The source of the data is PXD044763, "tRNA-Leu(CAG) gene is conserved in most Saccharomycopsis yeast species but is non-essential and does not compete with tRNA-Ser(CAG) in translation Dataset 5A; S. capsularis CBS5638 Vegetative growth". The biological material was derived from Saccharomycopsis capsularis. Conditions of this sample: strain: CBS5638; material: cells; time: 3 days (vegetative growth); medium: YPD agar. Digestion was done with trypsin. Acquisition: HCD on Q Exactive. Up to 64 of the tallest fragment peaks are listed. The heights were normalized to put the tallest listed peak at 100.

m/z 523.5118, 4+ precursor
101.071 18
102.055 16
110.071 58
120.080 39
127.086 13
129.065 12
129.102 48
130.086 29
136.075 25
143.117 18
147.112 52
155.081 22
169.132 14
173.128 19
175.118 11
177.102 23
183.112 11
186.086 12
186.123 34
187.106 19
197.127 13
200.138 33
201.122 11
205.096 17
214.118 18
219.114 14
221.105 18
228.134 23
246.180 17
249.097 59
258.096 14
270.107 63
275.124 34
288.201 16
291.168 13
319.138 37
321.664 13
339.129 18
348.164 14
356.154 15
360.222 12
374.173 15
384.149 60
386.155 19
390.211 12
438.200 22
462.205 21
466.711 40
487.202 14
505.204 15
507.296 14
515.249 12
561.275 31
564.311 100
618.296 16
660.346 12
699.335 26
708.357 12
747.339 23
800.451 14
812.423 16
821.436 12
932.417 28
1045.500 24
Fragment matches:
| m/z | ion |
|---|---|
| 147.112 | y1 |
| 246.180 | y2 |
| 360.222 | y3 |
| 564.311 | y5 |
| 275.124 | b2 |
| 618.296 | b5 |
| 747.339 | b6 |
| 374.173 | b6^2 |
| 438.200 | b7^2 |
| 932.417 | b8 |
| 466.711 | b8^2 |
| 1045.500 | b9 |
| 129.102 | y1-H2O |
| 130.086 | y1-NH3 |
| 515.249 | y10-NH3^2 |
| 386.155 | b3-H2O |
| 487.202 | b4-H2O |
| 270.107 | int(PGD) |
| 319.138 | int(GFN) |
| 384.149 | int(PGDN) |
| 101.071 | immonium Q |
| 102.055 | immonium E |
| 110.071 | immonium H |
| 120.080 | immonium F |
Candidates: {"HHETLEQGLPGDNVGFNVK": "almost certain, 99%"}
Formula: C91H139N27O30
Theoretical neutral mass: 2090.0181 Da
Error: -0.0 ppm
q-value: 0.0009
Termini: one end was not made by the enzyme